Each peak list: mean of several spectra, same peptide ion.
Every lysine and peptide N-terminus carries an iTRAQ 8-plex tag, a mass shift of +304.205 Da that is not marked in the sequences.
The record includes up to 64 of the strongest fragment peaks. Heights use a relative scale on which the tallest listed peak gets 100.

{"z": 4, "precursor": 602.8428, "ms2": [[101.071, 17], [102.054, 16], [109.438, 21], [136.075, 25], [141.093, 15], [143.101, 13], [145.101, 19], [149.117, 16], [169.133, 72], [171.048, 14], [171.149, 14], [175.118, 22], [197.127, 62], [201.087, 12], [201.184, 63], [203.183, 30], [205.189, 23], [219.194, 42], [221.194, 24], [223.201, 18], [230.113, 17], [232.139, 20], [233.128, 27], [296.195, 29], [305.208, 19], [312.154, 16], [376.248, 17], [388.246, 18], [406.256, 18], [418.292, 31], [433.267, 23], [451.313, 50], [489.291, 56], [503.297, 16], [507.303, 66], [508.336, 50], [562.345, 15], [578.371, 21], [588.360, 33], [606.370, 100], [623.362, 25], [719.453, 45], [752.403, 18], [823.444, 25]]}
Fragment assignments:
y1 +K	451.31
y2 +G	508.34
y3 +D	623.36
y4 +E	752.40
y5 +A	823.44
b1 +T	406.26
b2 +T	507.30
b3 +V	606.37
b4 +I	719.45
b2-18	489.29
b3-18	588.36
a3	578.37
PVV internal	296.20
DPV internal	312.15
Q immonium	101.07
E immonium	102.05
tag ion	305.21
Peptide call: TTVITQGADPVVVAEDGK
Assignment confidence: very strong, 99%
PTMs: only the fixed ones | Chemical formula: C91[13C]14H178N26[15N]2O35 | Explained intensity: 47% | Order not fixed by the main ion series: T5-V13

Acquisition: The sample material stems from Arabidopsis thaliana. Fragmented by HCD.